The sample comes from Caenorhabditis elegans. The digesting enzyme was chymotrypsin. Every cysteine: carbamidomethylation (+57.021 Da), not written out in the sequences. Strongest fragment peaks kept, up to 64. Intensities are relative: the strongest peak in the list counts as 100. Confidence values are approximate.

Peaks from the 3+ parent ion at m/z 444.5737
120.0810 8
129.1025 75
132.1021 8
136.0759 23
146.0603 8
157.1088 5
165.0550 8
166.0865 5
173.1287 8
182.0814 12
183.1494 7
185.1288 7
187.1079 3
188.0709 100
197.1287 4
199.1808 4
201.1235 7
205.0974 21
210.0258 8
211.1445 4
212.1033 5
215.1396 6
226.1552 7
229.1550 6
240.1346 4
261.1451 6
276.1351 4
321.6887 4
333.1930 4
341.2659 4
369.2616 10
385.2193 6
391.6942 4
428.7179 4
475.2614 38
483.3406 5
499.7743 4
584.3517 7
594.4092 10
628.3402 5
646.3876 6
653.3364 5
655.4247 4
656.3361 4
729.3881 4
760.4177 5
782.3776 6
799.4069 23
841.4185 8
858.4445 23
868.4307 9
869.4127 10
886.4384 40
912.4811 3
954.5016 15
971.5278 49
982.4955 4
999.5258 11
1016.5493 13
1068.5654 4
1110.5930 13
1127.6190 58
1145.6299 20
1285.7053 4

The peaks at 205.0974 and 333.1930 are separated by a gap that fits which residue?
Observed difference: 128.0956. Matching residue: lysine (K). Residue mass: 128.0950.

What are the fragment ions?
205.0974: y1 +W, 333.1930: y2 +K, 385.2193: b3 +RVE, 799.4069: b6 +REE, 886.4384: b7 +S, 999.5258: b8 +I, 1127.6190: b9 +K, 120.0810: b2-NH3 2+, 653.3364: b5-NH3, 782.3776: b6-NH3, 391.6942: b6-NH3 2+, 868.4307: b7-H2O, 869.4127: b7-NH3, 982.4955: b8-NH3, 1110.5930: b9-NH3, 858.4445: a7, 971.5278: a8

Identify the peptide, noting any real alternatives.
RVEREESIKW - 99%

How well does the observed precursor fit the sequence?
Calc. m/z 444.5737, error -0.1 ppm.

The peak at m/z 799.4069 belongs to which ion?
m/z 799.4069 is identified as b6, representing the first 6 residues (RVEREE), charge 1+.

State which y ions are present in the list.
y1 and y2.

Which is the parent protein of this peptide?
Large ribosomal subunit protein uL5B (rpl-11.2, Q19162), residues 163 to 172.